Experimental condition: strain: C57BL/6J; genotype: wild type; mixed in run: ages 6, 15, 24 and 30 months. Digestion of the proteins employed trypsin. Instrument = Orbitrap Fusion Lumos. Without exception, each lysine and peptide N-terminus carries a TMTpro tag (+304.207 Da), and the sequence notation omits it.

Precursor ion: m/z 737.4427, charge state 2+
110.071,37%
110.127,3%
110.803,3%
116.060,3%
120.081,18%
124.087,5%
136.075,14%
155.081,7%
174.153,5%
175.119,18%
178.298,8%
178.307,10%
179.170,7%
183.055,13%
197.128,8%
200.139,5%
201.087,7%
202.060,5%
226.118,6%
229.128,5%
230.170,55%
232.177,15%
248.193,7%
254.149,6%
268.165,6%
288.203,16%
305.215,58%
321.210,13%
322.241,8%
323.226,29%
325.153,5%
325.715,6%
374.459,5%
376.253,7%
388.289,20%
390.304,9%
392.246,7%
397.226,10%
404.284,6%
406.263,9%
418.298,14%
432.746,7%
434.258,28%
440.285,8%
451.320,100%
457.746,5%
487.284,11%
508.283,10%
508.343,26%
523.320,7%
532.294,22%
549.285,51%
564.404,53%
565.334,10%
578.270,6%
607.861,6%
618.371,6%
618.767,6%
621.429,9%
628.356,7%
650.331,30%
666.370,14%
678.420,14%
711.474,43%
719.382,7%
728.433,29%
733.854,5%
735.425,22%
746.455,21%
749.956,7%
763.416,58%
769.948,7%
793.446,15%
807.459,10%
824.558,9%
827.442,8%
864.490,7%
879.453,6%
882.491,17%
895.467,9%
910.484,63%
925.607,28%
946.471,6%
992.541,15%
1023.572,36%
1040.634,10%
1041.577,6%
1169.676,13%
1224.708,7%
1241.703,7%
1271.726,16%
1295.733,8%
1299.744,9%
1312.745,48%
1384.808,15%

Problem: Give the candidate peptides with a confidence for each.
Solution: EDTLFLK 99%

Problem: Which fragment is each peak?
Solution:
immonium F	120.081
tag ion	305.215
a1	406.263
b1	434.258
y1	451.320
b2	549.285
y2	564.404
b3	650.331
y3	711.474
parent-H2O 2+	728.433
a4	735.425
b4	763.416
y4	824.558
a5	882.491
b5	910.484
y5	925.607
b6	1023.572
y6	1040.634